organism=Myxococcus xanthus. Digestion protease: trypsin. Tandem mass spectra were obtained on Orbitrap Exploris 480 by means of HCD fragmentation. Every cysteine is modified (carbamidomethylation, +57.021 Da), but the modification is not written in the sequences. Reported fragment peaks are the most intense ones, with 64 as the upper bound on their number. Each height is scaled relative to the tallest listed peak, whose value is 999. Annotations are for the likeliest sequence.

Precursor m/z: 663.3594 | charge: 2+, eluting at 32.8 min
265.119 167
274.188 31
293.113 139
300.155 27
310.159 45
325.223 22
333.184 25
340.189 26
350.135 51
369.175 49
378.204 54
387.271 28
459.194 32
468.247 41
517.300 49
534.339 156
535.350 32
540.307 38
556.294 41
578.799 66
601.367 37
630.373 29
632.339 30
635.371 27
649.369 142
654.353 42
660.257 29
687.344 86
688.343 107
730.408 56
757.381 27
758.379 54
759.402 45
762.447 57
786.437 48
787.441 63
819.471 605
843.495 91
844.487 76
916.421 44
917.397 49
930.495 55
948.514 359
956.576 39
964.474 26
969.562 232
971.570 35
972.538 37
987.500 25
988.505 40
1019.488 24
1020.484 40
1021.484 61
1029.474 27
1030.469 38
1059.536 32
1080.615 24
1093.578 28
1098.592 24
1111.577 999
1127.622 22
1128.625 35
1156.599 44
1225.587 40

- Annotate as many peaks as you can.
  274.188: y2, 387.271: y3, 534.339: y4, 649.369: y5, 762.447: y6, 819.471: y7, 948.514: y8, 1111.577: y9, 556.294: y9^2+, 378.204: b3, 632.339: y5-NH3, 930.495: y8-H2O, 1093.578: y9-H2O, 654.353: precursor-H2O^2+, 265.119: internal YE-CO, 293.113: internal YE, 300.155: internal EGL, 350.135: internal YEG

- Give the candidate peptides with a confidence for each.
  TIYEGLDFLVR (99%)

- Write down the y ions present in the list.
  y2, y3, y4, y5, y6, y7, y8 and y9.

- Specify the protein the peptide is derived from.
  Probable ATP-binding protein YbiT (BHS09_03135, A0AAE6FVE9), residues 338 to 348.

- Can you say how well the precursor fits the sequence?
  The calculated m/z equals 663.3586; accordingly, the error equals +1.2 ppm.